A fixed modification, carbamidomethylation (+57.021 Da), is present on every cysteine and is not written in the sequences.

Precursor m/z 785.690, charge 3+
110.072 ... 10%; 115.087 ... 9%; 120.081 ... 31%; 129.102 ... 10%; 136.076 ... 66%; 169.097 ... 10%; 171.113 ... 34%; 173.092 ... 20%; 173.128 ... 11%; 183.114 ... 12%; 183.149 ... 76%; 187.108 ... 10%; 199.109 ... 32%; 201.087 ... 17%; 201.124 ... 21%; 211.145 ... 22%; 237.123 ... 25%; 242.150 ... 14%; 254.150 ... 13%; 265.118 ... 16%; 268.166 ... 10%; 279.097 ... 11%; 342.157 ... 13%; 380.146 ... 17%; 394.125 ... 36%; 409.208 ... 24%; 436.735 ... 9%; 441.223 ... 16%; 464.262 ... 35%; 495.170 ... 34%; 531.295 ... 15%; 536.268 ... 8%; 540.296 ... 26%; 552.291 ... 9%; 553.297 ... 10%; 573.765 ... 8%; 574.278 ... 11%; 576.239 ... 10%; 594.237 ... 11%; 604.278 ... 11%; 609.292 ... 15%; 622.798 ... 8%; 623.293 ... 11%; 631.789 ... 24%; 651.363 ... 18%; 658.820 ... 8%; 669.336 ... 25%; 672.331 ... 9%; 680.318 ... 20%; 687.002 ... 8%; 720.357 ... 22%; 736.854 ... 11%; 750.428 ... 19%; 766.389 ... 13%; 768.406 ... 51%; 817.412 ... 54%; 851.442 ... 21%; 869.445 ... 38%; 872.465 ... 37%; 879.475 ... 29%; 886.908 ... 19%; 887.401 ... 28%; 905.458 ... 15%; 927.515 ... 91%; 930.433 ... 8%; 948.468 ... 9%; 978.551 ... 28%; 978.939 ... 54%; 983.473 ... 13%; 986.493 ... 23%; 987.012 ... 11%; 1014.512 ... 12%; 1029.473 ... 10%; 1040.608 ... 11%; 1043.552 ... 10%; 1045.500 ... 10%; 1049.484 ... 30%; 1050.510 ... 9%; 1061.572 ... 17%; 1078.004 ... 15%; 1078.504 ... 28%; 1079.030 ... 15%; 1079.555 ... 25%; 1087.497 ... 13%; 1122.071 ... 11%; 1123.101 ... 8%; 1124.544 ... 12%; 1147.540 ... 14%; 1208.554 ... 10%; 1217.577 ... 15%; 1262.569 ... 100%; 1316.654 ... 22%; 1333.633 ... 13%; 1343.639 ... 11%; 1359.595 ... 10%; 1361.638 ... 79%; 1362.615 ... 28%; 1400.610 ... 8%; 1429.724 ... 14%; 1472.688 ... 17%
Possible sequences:
  AEPTPSPQFPFADMPPPDTYK + a sodium ion in place of a proton (+21.982 Da) (site open)	90%
Precursor neutral mass: 2354.048 Da
Identified fragments:
120.081	immonium F
129.102	y1-H2O
136.076	immonium Y
173.092	a2
201.087	b2
409.208	y7^2
623.293	y5
680.318	b7
720.357	y6
817.412	y7
886.908	y15^2
930.433	y16^2
948.468	y8
978.939	y17^2
1029.473	y18^2
1078.004	y19^2
1078.504	y19^2 iso1
1400.610	y12

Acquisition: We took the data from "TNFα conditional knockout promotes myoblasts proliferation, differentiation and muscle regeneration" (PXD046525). The origin of the sample is Mus musculus. Conditions of this sample: material: primary myoblasts; genotype: floxed control (Tnf flox); time: 2 days differentiation; extract: nuclear protein fraction. Proteolytic enzyme: trypsin. Acquired on Orbitrap Exploris 480 with HCD.